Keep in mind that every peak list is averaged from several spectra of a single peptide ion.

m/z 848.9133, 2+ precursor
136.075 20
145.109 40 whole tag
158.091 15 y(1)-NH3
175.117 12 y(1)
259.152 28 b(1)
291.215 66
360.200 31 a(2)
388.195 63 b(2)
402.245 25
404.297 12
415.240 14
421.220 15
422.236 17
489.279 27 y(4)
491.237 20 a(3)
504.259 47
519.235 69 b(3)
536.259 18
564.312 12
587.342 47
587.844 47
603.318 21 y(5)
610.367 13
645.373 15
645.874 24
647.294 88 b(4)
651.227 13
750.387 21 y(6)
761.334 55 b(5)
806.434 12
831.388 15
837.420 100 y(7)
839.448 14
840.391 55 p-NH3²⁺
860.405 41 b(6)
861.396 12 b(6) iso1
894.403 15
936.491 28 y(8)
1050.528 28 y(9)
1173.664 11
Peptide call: [iTRAQ4plex]-NEMQNVSFNNISR
Posterior probability: 99%
Competing matches: nothing close
Chemical formula: C67[13C]3H113N22[15N]O24S
Calculated mass: 1695.8121 Da
Bonds covered: 10 of 12
Stretches of unproven order: N10-S12

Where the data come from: Species sampled: Plasmodium falciparum. Peptide fragmentation: HCD.